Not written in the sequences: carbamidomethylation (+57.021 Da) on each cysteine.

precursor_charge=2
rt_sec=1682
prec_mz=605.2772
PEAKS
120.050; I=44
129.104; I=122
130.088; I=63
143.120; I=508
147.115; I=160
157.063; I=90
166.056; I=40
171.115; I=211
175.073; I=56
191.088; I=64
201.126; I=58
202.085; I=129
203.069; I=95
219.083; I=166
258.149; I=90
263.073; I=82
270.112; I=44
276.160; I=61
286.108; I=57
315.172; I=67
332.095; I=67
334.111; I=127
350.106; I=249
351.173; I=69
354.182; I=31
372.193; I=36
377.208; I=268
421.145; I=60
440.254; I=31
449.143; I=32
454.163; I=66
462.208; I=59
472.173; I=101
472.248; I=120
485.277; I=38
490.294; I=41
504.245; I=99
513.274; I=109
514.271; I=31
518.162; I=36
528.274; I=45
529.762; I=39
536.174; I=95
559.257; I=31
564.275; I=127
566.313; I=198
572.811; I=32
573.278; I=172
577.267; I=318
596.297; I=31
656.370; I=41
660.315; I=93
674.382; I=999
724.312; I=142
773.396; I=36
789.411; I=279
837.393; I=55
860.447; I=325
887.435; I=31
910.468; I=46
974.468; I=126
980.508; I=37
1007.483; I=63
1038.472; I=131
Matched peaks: 147.115 y1; 276.160 y2; 377.208 y3; 490.294 y4; 674.382 y6; 789.411 y7; 860.447 y8; 1007.483 y9; 504.245 y9^2; 203.069 b2; 350.106 b3; 421.145 b4; 536.174 b5; 129.104 y1-H2O; 130.088 y1-NH3; 258.149 y2-H2O; 656.370 y6-H2O; 472.248 y9-CH4SO^2; 286.108 b3-CH4SO; 332.095 b3-H2O; 472.173 b5-CH4SO; 518.162 b5-H2O; 175.073 a2; 573.278 prec-CH4SO^2; 191.088 internal M(ox)A-CO; 201.126 internal SI; 219.083 internal M(ox)A; 263.073 internal DM(ox); 334.111 internal DM(ox)A; 449.143 internal DM(ox)AD; 528.274 internal PSITE
Possible identities:
1. SDM(ox)ADPSITEK - 99%
Elemental formula: C48H80N12O22S
Calculated monoisotopic mass: 1208.5231 Da
Bond coverage: 8 of 10
Protein's organism: Brochothrix thermosphacta
Order taken from the database: S1-D2, P6-S7
Probable second peptide in the scan: AVSNIM(ox)PEGM(ox)K, 2+, precursor 604.79. Ions: 171.115 b2; 351.173 y3; 372.193 b4; 485.277 b5; 724.312 y6; 837.393 y7; 1038.472 y9

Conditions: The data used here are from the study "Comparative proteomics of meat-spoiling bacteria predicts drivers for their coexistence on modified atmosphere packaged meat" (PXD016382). Conditions of this sample: material: bacterial cells; medium: meat simulation medium; time: exponential growth phase. Proteins were digested with trypsin. Peptides were fragmented with HCD and the spectra were recorded on Q Exactive HF-X.